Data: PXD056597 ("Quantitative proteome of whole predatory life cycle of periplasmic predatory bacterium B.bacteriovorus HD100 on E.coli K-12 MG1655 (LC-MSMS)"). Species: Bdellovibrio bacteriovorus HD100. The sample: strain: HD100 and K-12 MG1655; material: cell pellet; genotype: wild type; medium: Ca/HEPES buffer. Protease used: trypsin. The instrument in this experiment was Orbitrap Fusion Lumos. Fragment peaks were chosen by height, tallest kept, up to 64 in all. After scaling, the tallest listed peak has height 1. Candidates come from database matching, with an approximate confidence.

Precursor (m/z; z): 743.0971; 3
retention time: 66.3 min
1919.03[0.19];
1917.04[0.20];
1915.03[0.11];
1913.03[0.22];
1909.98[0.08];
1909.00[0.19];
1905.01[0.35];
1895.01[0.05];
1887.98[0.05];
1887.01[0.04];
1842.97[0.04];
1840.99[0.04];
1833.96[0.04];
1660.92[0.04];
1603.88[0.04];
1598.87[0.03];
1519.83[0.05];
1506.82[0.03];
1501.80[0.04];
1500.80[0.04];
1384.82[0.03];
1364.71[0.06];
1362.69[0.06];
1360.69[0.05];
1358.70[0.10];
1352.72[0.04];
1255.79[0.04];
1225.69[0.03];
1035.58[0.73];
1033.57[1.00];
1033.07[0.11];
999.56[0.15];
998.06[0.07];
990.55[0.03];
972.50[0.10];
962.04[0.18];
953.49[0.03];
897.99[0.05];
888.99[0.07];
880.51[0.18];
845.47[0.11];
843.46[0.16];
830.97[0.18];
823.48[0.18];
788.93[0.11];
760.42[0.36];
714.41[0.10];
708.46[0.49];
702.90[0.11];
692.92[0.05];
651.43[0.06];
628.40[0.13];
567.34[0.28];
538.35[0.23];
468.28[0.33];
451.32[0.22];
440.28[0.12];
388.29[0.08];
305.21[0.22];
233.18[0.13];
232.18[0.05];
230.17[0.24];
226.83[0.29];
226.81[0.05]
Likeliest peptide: [+304.2071]-YVFEEK[+304.2071]DGLSK[+304.2071], probability 99%
Modified residues: a TMTpro tag on the N-terminus, a TMTpro tag on K6 and a TMTpro tag on K11
Chemical formula: C84[13C]21H166N16[15N]6O29
Precursor mass error: -1.0 ppm
Backbone bonds with an ion: 10 of 10
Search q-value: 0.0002
From protein: Uncharacterized protein (Bd2927, Q6MJ56)
Protein's organism: Bdellovibrio bacteriovorus
Neutral mass: 2226.269 Da
Stretches of unproven order: none
Annotation: cleaved tag 305.21; a1 440.28; y1 451.32; b1 468.28; y2 538.35; b2 567.34; y6(2+) 628.40; y3 651.43; y7(2+) 692.92; b6(2+) 702.90; y4 708.46; b3 714.41; b7(2+) 760.42; b8(2+) 788.93; y5 823.48; y9(2+) 830.97; b4 843.46; b9(2+) 845.47; y10(2+) 880.51; b10(2+) 888.99; b5 972.50; y6 1255.79; y7 1384.82; b7-18 1501.80; b7 1519.83; y9 1660.92